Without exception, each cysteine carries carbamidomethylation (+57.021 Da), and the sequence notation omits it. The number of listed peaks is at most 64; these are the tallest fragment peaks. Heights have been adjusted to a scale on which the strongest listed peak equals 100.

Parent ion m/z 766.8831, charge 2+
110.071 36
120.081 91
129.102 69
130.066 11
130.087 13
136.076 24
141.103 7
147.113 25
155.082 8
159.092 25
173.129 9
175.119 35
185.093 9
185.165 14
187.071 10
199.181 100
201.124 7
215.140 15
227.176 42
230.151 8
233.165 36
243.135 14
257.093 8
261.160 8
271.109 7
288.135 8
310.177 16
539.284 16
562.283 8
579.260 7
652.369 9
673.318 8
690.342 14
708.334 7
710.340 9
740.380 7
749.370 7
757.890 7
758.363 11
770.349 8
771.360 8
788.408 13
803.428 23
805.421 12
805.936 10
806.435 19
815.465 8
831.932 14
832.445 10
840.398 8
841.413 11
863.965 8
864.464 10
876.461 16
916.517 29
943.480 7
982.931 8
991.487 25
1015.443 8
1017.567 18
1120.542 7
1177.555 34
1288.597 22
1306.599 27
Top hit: LLEGEDAH(ox)LTQYK, 0.90
Modifications: oxidation on H8
Formula: C67H105N17O24
Monoisotopic mass: 1531.7518 Da
Bonds covered: 11 of 12
Protein's organism: Homo sapiens
Precursor neutral mass: 1531.752 Da
Order not shown by the fragments: T10-Q11
Peaks accounted for: 199.181 is a2 | 129.102 is y1-H2O | 227.176 is b2 | 110.071 is Imm-H | 1177.555 is y10 | 1306.599 is y11 | 147.113 is y1 | 991.487 is y8 | 136.076 is Imm-Y | 1288.597 is y11-H2O | 310.177 is y2 | 876.461 is y7 | 539.284 is y4 | 215.140 is int. LT | 243.135 is int. LE | 130.087 is y1-NH3 | 805.421 is y6 | 758.363 is p-NH3++ | 187.071 is int. EG | 652.369 is y5 | 710.340 is y12++ | 1120.542 is y9 | 757.890 is p-H2O++

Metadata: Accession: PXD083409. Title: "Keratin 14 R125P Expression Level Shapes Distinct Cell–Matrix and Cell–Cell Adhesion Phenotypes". This one is from Homo sapiens. Conditions of this sample: material: integrin adhesion complexes from keratinocytes; time: 72 h culture; extract: DTBP-crosslinked integrin adhesion complex isolation, in-gel trypsin digestion. Protease: trypsin. MS instrument: Q Exactive HF.